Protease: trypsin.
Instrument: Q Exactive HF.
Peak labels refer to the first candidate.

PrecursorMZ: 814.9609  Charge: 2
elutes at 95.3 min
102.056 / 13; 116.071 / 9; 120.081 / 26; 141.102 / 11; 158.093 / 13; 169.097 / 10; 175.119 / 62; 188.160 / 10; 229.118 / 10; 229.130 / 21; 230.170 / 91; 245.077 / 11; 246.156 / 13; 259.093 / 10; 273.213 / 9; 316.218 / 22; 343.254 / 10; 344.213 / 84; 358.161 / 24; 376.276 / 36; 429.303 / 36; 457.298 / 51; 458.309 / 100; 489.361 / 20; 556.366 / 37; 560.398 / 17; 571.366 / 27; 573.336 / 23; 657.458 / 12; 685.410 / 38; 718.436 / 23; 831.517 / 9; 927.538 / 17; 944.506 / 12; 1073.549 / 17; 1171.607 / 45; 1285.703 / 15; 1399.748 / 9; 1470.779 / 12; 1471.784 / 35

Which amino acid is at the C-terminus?
Arginine (R)

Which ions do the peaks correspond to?
102.056 immonium E
158.093 y1-NH3
175.119 y1
229.118 int. VE
229.130 y2-NH3
230.170 intact tag
245.077 int. ED
246.156 y2
259.093 int. EE
316.218 a1
344.213 b1
358.161 int. VEE
429.303 a2
457.298 b2
458.309 y4
556.366 b3
573.336 y5
685.410 b4
927.538 b6
944.506 y8
1073.549 y9
1171.607 b8
1285.703 y11

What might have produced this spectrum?
(tmt)-NIVEEIEDLVAR - 99%

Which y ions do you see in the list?
y1, y2, y4, y5, y8, y9 and y11.

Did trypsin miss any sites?
No missed cleavages.

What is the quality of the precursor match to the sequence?
Taking 814.9565 as the calculated m/z, the error equals +5.4 ppm.

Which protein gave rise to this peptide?
Dolichyl-diphosphooligosaccharide--protein glycosyltransferase subunit 2 (Rpn2, Q9DBG6), residues 179 to 190.